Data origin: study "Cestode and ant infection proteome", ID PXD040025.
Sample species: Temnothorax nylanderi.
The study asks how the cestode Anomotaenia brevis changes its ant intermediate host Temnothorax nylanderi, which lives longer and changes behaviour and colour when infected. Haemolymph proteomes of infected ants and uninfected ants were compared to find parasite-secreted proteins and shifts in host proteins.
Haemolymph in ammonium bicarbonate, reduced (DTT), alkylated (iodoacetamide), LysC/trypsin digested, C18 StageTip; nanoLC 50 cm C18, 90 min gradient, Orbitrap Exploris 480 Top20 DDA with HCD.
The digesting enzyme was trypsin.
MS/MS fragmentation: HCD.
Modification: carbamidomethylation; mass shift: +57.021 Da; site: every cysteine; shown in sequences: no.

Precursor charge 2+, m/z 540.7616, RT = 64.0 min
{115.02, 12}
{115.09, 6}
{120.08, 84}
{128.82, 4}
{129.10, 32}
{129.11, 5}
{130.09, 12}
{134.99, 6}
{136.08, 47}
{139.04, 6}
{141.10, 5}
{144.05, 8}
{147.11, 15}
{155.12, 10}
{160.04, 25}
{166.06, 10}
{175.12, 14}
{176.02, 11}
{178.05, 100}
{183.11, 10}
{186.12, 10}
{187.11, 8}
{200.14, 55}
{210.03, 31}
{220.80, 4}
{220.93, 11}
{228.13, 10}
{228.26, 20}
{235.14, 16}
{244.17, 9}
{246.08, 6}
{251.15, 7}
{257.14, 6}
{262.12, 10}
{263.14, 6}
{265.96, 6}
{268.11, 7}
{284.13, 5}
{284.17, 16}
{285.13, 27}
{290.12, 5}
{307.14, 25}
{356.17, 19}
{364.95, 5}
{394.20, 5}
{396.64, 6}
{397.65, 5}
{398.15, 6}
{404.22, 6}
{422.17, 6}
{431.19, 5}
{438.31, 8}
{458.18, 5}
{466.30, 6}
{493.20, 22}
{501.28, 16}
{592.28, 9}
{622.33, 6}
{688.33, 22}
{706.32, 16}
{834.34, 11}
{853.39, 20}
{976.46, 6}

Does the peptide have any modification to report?
No, nothing to report.

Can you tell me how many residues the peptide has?
Residue count: 9.

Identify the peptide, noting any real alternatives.
#1 NLFNVADCK - firm

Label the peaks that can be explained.
F immonium at 120.08, y1-H2O at 129.10, y1-NH3 at 130.09, y1 at 147.11, a2 at 200.14, b2 at 228.13, y2-NH3 at 290.12, y2 at 307.14, y3 at 422.17, y4 at 493.20, y5 at 592.28, y6 at 706.32, y7 at 853.39

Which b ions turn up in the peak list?
b2.

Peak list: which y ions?
y1, y2, y3, y4, y5, y6 and y7.

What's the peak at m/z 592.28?
The ion at m/z 592.28 is y5, corresponding to the last 5 residues (VADCK), charge 1+.

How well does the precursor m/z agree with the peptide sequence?
Since the calculated m/z is 540.7608, the error works out to +1.5 ppm.